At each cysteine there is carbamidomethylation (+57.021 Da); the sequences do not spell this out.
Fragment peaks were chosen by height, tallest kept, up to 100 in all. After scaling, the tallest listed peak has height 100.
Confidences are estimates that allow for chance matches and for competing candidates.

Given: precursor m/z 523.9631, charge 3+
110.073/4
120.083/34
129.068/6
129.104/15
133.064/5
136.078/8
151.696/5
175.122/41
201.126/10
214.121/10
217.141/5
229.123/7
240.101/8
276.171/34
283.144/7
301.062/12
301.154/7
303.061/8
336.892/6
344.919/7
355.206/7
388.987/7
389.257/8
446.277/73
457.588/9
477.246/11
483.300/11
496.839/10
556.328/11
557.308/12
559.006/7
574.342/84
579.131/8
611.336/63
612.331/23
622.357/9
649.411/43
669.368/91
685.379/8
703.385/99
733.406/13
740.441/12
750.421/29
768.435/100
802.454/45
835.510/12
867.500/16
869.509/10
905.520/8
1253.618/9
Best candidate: KGSPLGEVVEQGITR
Certainty: 0.99
Modified residues: none
Elemental formula: C67H116N20O23
Calculated mass: 1568.8522 Da
Precursor error: +9.7 ppm
Intensity explained: 64%
From protein: Small ribosomal subunit protein mS29 (DAP3, P51398)
Species: Homo sapiens
Precursor neutral mass: 1568.867 Da
Peak identities:
768.435	b8
703.385	y6
669.368	b7
574.342	y5
446.277	y4
802.454	y7
175.122	y1
276.171	y2
750.421	b8-H2O
867.500	b9
740.441	a8
557.308	y5-NH3
483.300	b5
556.328	y5-H2O
201.126	internal-EV-CO
389.257	y3
685.379	y6-H2O
355.206	internal-GSPL
229.123	internal-EV

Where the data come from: Sampled organism(s): Homo sapiens. Frag. method: HCD.